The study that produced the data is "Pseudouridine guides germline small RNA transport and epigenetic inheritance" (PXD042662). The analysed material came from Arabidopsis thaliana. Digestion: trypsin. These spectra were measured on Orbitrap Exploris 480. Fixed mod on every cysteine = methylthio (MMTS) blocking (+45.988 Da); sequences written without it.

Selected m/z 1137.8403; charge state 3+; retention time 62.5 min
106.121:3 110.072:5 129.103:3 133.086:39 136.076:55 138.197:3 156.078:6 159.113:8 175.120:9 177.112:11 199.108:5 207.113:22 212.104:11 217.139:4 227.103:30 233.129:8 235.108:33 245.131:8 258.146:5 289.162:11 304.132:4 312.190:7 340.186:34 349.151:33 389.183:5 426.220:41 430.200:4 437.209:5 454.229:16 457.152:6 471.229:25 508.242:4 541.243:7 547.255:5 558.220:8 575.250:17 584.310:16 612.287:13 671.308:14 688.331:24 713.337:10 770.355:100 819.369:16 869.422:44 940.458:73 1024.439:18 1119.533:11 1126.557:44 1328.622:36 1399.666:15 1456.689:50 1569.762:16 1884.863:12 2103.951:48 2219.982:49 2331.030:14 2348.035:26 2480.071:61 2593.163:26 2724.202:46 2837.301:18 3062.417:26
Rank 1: YANPEIMIMEN(deam)GYGEELGASDSVAVGTADHNR [high, 95%]
PTMs: deamidation on N11 | Elemental formula: C143H219N39O54S2 | Bond coverage: 22 of 31 | Order not shown by the fragments: Y1-A2, P4-E5, M9-E10, N11-Y13, G14-E16, S20-D21, S22-V23
Peak labels:
| m/z | ion |
|---|---|
| 175.120 | y1 +R |
| 289.162 | y2 +N |
| 426.220 | y3 +H |
| 541.243 | y4 +D |
| 612.287 | y5 +A |
| 713.337 | y6 +T |
| 770.355 | y7 +G |
| 869.422 | y8 +V |
| 940.458 | y9 +A |
| 1126.557 | y11 +SV |
| 1328.622 | y13 +SD |
| 1399.666 | y14 +A |
| 1456.689 | y15 +G |
| 1569.762 | y16 +L |
| 1884.863 | y19 +GEE |
| 2219.982 | y22 +N(deam)GY |
| 2480.071 | y24 +ME |
| 2593.163 | y25 +I |
| 2724.202 | y26 +M |
| 2837.301 | y27 +I |
| 235.108 | b2 +YA |
| 349.151 | b3 +N |
| 575.250 | b5 +PE |
| 688.331 | b6 +I |
| 819.369 | b7 +M |
| 2331.030 | y23-18 |
| 558.220 | b5-17 |
| 671.308 | b6-17 |
| 207.113 | a2 |
| 547.255 | a5 |
| 199.108 | int PE-28 |
| 212.104 | int NP |
| 217.139 | int IM-28 |
| 227.103 | int PE |
| 245.131 | int IM |
| 258.146 | int SVA |
| 340.186 | int PEI |
| 454.229 | int NPEI |
| 471.229 | int PEIM |
| 584.310 | int PEIMI |
| 110.072 | Imm-H |
| 136.076 | Imm-Y |